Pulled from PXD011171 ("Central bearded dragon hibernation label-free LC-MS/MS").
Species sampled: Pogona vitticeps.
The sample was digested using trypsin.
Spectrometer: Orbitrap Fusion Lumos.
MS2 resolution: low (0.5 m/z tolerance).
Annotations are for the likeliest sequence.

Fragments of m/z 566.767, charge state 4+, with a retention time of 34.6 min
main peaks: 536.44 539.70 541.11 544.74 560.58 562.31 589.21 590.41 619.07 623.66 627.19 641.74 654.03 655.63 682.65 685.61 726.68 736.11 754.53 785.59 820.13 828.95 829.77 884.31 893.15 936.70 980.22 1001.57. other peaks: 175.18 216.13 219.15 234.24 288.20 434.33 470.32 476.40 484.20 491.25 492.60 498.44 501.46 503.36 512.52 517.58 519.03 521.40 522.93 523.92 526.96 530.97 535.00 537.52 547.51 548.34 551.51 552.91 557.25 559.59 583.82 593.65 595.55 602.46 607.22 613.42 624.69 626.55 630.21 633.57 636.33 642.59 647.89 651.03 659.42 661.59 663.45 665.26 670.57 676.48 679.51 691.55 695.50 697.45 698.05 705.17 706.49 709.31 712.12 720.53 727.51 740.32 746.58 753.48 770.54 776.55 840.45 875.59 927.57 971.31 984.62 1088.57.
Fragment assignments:
234.24,y2
476.40,y4
705.17,y6
1001.57,y9
501.46,y9++
1088.57,y10
544.74,y10++
613.42,y11++
641.74,y12++
685.61,y13++
736.11,y14++
785.59,y15++
828.95,y16++
893.15,y17++
936.70,y18++
980.22,y19++
175.18,b2
589.21,b12++
216.13,y2-H2O
Sequence: SSMSSQSVTSGHSPAKNDLESK (secure)
Theoretical neutral mass: 2263.0387 Da
Cleavages seen: 15 of 21
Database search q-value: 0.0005
Source protein: LIM domain-binding protein 3 isoform X1 (LDB3, A0A6J0ULN4)
Residues: 166-187